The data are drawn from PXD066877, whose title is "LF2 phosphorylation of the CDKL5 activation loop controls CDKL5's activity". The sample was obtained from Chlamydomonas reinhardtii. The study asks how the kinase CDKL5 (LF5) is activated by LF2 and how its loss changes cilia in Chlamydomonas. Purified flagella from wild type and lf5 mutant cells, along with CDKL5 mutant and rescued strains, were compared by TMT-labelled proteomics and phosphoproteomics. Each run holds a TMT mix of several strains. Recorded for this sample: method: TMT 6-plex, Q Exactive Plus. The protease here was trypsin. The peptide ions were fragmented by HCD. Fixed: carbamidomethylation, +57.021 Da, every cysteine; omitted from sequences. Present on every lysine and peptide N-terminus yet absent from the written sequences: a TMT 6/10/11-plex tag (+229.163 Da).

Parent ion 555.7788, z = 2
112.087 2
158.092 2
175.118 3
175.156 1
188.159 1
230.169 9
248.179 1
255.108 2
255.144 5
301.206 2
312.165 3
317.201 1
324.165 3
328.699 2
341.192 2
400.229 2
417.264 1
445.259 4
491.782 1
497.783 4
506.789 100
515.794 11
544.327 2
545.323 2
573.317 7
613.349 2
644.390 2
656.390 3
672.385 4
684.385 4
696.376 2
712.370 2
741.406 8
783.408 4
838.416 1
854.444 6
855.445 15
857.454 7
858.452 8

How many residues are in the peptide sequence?
The peptide has 9 residues.

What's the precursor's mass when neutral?
The calculation (m/z − 1.00728) × 2 returns 1109.543 Da.

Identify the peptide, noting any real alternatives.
{"SGAVS(+79.97)AGPR": 0.99}

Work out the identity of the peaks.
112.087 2 immonium R-NH3
158.092 2 y1-NH3
175.118 3 y1
175.156 1 none
188.159 1 none
230.169 9 intact tag
248.179 1 none
255.108 2 none
255.144 5 y2-NH3
301.206 2 none
312.165 3 y3-NH3
317.201 1 b1
324.165 3 none
328.699 2 none
341.192 2 none
400.229 2 y4
417.264 1 a3
445.259 4 b3
491.782 1 none
497.783 4 none
506.789 100 parent-H3PO4²⁺
515.794 11 none
544.327 2 b4
545.323 2 none
573.317 7 none
613.349 2 b5-H3PO4
644.390 2 none
656.390 3 none
672.385 4 none
684.385 4 b6-H3PO4
696.376 2 y8-H3PO4
712.370 2 none
741.406 8 b7-H3PO4
783.408 4 none
838.416 1 none
854.444 6 none
855.445 15 none
857.454 7 none
858.452 8 none

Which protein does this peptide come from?
Flagellar WD repeat-containing protein Pf20 (PF20, P93107), residues 280 to 288; number of other genes with the same peptide: 1.

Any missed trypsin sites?
None present.